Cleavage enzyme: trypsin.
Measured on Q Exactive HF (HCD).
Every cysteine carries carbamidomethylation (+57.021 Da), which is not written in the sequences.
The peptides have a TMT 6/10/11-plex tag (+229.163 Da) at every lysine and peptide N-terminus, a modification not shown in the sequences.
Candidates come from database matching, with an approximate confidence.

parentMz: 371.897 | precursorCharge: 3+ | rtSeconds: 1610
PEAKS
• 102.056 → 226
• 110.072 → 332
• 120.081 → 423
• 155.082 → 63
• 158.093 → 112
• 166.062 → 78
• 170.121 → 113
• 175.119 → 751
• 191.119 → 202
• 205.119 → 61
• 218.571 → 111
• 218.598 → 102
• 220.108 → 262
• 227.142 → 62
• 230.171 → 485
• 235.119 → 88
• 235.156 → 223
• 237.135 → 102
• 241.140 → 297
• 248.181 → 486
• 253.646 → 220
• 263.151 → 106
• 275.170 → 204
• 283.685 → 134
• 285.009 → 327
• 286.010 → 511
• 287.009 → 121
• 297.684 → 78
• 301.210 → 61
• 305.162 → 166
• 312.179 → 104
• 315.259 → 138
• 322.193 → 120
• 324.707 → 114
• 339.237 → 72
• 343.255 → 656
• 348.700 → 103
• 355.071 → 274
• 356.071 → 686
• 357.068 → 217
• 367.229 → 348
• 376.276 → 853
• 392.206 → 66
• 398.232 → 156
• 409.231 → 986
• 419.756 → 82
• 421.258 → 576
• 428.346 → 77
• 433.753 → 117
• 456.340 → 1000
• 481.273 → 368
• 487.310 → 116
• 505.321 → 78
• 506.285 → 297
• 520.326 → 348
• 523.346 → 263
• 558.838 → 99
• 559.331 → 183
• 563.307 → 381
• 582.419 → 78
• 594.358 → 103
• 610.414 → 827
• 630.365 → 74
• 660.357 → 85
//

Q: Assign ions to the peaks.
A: imm. H 110.072 | imm. F 120.081 | y1-NH3 158.093 | y1 175.119 | intact tag 230.171 | b2 2+ 241.140 | b3 2+ 297.684 | y2-NH3 305.162 | y2 322.193 | a1 339.237 | b1 367.229 | y3 421.258 | b2 481.273 | y4 520.326 | b3 594.358

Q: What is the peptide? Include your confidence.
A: HNLVVFR, probability 0.99
Likely also present: LLPGPPHR [z=3] - y2 312.179 | y3 409.231 | b2 456.340 | y4 506.285 | y5 563.307 | b4 610.414 | y6 660.357